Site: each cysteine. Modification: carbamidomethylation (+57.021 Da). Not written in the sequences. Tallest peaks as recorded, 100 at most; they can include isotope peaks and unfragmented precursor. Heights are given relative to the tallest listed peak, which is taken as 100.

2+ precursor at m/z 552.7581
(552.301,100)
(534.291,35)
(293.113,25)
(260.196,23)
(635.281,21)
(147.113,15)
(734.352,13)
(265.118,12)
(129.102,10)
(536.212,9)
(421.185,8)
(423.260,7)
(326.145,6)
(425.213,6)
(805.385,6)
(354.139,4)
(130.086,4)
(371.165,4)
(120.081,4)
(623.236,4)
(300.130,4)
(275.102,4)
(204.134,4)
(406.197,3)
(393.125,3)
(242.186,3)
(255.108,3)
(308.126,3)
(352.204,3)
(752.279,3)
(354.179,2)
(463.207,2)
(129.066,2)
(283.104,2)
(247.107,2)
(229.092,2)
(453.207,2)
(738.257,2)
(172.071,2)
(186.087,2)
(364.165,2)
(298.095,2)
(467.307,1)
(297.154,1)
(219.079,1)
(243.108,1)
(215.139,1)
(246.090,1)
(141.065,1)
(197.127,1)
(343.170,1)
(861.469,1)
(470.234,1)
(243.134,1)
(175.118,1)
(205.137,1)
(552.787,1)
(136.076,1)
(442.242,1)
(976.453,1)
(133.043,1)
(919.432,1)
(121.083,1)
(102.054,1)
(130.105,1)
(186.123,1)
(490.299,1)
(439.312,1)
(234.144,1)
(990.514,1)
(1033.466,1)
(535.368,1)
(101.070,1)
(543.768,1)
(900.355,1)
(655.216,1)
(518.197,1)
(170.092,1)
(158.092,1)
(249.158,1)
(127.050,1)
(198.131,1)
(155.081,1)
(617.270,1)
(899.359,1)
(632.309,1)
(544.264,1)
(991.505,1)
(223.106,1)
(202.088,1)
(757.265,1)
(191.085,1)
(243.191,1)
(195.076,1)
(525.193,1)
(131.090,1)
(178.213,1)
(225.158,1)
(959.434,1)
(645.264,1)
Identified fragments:
ion	m/z
y1 +K	147.11
y2 +G	204.13
y3 +C	364.17
y4 +G	421.19
y5 +D	536.21
y6 +V	635.28
y7 +V	734.35
y8 +A	805.39
y9 +N	919.43
y10 +G	976.45
y11 +G	1033.47
b2 +AG	129.07
b3 +G	186.09
b4 +N	300.13
b5 +A	371.17
b6 +V	470.23
y1-H2O	129.10
y1-NH3	130.09
y2-H2O	186.12
y5-H2O	518.20
y6-H2O	617.27
b4-NH3	283.10
b5-NH3	354.14
b6-NH3	453.21
a2	101.07
a3	158.09
a5	343.17
a6	442.24
internal GGN	229.09
internal GNA	243.11
C(cam) immonium	133.04
y1-H2O isotope	130.11
y1-NH3 isotope	131.09
y2 isotope	205.14
Candidate: AGGNAVVDGCGK, probability 0.99
Precursor error: -1.2 ppm
Share of listed intensity explained: 31%
Bonds covered: 11 of 11
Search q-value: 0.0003
Measured neutral mass: 1103.502 Da
Residues the ladder does not order: none

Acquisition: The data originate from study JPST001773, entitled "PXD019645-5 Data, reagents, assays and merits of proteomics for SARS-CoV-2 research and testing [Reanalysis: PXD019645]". Protein digestion was performed with trypsin. Run on Orbitrap Fusion Lumos.